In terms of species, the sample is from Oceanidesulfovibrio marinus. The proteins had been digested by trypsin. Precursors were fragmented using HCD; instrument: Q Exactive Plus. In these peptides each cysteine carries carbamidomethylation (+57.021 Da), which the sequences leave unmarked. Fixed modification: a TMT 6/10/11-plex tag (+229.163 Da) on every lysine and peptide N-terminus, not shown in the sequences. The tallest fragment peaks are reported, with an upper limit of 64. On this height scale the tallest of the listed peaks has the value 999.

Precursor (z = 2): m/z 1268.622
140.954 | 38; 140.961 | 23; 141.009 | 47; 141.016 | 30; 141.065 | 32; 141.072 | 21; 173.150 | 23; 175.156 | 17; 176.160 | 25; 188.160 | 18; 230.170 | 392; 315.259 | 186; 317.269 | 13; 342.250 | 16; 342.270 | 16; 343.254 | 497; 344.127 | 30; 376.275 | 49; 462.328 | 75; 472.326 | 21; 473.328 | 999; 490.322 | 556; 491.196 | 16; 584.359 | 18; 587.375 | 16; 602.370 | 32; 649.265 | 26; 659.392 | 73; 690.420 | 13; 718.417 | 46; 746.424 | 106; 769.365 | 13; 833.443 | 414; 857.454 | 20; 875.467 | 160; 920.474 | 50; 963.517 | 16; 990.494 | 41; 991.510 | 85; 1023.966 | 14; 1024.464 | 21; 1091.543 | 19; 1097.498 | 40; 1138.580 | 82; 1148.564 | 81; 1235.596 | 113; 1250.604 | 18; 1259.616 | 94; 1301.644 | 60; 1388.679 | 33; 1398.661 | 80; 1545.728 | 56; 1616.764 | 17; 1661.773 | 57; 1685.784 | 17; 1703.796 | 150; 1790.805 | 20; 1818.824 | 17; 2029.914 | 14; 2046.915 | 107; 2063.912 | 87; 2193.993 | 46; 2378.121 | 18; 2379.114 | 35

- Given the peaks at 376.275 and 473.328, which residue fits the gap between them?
  A difference of 97.053 is observed; it matches proline (P), residue mass 97.053.

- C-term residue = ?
  Lysine, i.e. K.

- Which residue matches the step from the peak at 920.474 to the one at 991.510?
  The two peaks differ by 71.036; this matches alanine (A), residue mass 71.037.

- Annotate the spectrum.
  y1 +K	376.275
y2 +P	473.328
y3 +E	602.370
y4 +G	659.392
y5 +S	746.424
y6 +E	875.467
y7 +D	990.494
y8 +T	1091.543
y9 +G	1148.564
y10 +S	1235.596
y11 +Y	1398.661
y12 +F	1545.728
y13 +A	1616.764
y14 +S	1703.796
y15 +D	1818.824
y17 +PM	2046.915
y17(2+)	1023.966
y18 +F	2193.993
y18(2+)	1097.498
b1 +I	343.254
b2 +F	490.322
b3 +P	587.375
b4 +M	718.417
b5 +D	833.443
b6 +S	920.474
b7 +A	991.510
b8 +F	1138.580
b9 +Y	1301.644
b10 +S	1388.679
b13 +GTD	1661.773
b14 +E	1790.805
b17 +SGE	2063.912
y3-H2O	584.359
y6-H2O	857.454
y14-H2O	1685.784
a1	315.259
a2	462.328
a4	690.420
a7	963.517
precursor-H2O(2+)	1259.616
internal PMD	344.127
internal FPMD	491.196
internal PMDSAF	649.265
cleaved tag	230.170
y17(2+) iso1	1024.464

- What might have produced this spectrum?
  IFPMDSAFYSGTDESGEPK (99%)

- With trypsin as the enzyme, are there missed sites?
  Count: 0.

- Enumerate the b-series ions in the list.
  b1, b2, b3, b4, b5, b6, b7, b8, b9, b10, b13, b14 and b17.

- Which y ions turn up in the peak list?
  y1, y2, y3, y4, y5, y6, y7, y8, y9, y10, y11, y12, y13, y14, y15, y17 and y18.